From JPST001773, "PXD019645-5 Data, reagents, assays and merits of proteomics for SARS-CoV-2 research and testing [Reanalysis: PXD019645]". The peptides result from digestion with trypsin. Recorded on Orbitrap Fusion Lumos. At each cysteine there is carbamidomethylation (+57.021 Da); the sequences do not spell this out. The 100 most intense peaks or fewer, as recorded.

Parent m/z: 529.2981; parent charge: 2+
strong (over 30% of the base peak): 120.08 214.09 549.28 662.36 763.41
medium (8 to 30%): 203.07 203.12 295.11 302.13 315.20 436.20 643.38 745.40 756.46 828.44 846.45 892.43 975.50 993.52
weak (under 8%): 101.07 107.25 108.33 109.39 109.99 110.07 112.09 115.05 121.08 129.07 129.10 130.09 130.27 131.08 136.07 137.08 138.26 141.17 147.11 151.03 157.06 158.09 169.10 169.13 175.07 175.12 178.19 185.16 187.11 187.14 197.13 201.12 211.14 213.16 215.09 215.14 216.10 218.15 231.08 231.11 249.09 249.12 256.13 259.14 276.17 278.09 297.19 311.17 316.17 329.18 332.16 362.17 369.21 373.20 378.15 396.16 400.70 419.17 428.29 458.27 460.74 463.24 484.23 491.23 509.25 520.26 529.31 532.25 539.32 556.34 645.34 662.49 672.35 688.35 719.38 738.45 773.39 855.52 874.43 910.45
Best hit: SDVLSQLPAK, probability 99%
Calculated mass: 1056.5815 Da
Precursor error: +0.1 ppm
Matched intensity: 21%
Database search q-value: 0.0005
Neutral mass: 1056.582 Da
Fragment matches:
101.07 imm Q
129.10 y1-H2O+
130.09 y1-NH3+
147.11 y1+
175.07 a2+
201.12 y2-NH3+
203.07 b2+
218.15 y2+
297.19 y3-H2O+
302.13 b3+
311.17 int(LSQ-H2O)
315.20 y3+
329.18 int(LSQ)
428.29 y4+
539.32 y5-NH3+
556.34 y5+
643.38 y6+
738.45 y7-H2O+
756.46 y7+
855.52 y8+